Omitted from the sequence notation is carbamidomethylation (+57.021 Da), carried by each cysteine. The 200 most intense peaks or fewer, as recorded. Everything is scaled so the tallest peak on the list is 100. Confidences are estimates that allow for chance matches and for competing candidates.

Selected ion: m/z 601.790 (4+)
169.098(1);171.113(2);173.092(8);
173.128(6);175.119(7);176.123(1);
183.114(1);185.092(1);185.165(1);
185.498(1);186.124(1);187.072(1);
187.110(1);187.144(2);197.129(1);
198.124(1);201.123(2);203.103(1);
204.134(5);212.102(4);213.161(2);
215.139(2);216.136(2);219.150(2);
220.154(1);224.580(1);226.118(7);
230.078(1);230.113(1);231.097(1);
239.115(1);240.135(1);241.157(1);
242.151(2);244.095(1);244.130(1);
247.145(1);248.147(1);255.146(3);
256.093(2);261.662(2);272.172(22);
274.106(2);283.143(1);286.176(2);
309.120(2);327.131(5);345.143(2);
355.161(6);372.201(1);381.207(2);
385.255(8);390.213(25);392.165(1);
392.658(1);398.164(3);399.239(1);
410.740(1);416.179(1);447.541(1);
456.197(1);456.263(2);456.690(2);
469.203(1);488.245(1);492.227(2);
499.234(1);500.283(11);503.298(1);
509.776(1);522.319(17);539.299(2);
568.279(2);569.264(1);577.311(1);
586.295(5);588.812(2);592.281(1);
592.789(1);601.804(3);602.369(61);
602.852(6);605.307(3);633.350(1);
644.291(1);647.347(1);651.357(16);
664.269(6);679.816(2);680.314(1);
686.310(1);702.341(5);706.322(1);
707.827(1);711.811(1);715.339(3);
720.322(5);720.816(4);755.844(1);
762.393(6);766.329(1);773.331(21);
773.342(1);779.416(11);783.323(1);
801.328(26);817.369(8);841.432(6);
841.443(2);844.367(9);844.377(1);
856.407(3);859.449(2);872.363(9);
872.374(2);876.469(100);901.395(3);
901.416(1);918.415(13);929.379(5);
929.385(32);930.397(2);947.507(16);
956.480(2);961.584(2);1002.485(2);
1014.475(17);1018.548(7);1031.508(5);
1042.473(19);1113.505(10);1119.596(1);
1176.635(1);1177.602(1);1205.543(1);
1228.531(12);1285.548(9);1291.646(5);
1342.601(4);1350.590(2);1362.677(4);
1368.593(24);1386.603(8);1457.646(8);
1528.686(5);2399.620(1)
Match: YNDRDHAGLADGTAAPQEHLPR
Est. probability: 99%
Formula: C101H154N34O35
Calculated mass: 2403.1316 Da
Residues whose order the peaks leave open: Y1-D5
Marked peaks:
mz,ion
175.119,y1
272.172,y2
385.255,y3
522.319,y4
261.662,y4++
651.357,y5
779.416,y6
390.213,y6++
876.469,y7
947.507,y8
1018.548,y9
509.776,y9++
1119.596,y10
588.812,y11++
1291.646,y12
1362.677,y13
664.269,b5
801.328,b6
872.363,b7
929.385,b8
1042.473,b9
1113.505,b10
1228.531,b11
1285.548,b12
1386.603,b13
1457.646,b14
1528.686,b15
255.146,y2-NH3
633.350,y5-H2O
762.393,y6-NH3
381.207,y6-H2O++
859.449,y7-NH3
783.323,b6-H2O
392.165,b6-H2O++
392.658,b6-NH3++
456.197,b8-H2O++
456.690,b8-NH3++
1368.593,b13-H2O
720.322,b14-H2O++
755.844,b15-H2O++
773.331,a6
844.367,a7
901.395,a8
1014.475,a9
169.098,internal-AP
171.113,internal-GL
173.092,internal-TA
187.072,internal-AD
198.124,internal-PQ-CO
212.102,internal-GTA-H2O
226.118,internal-PQ
230.078,internal-ND
230.113,internal-GTA
240.135,internal-AAP
242.151,internal-AGL
244.095,internal-ADG
244.130,internal-TAA
256.093,internal-DGT-H2O
274.106,internal-DGT
345.143,internal-ADGT
355.161,internal-PQE
605.307,internal-PQEHL
176.123,y1 isotope
930.397,b8 isotope

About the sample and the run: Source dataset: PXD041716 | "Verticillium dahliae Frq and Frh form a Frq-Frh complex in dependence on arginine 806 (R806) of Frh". This sample is of Verticillium dahliae JR2 origin. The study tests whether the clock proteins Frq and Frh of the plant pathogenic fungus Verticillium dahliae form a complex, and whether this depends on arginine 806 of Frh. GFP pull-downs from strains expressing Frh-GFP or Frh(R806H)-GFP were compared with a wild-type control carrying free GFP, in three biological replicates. The sample: strain: JR2; material: mycelium; medium: simulated xylem medium; time: 2 days; extract: GFP pull-down eluate. Cleavage enzyme: trypsin. MS/MS acquired on Q Exactive HF. Peaks come from MaxQuant's processed lists, in which most multiply charged fragments are given as 1+.